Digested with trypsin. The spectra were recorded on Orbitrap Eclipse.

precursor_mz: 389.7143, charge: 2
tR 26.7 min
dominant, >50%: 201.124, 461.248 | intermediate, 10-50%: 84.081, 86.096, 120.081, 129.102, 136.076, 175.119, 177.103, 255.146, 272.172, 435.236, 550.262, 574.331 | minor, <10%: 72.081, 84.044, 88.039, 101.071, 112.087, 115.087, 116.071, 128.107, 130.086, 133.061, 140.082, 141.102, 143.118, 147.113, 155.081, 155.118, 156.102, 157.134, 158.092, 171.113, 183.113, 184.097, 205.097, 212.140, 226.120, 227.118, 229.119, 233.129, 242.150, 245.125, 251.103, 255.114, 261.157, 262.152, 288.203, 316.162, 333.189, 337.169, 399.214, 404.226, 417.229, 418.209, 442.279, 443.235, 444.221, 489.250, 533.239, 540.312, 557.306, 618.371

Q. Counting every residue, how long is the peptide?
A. It contains 8 residues.

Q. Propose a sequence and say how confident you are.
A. GFIGAASR, probability 0.99

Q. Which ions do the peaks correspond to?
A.
175.119	y1
262.152	y2
333.189	y3
404.226	y4
461.248	y5
574.331	y6
205.097	b2
158.092	y1-NH3
245.125	y2-NH3
316.162	y3-NH3
443.235	y5-H2O
444.221	y5-NH3
557.306	y6-NH3
177.103	a2
143.118	int. IG-CO
171.113	int. IG
242.150	int. IGA
86.096	immonium L/I
112.087	immonium R-NH3
120.081	immonium F

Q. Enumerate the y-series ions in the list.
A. y1, y2, y3, y4, y5 and y6.

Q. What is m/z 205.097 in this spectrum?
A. Assignment for m/z 205.097: b2, i.e. the first 2 residues (GF), charge 1+.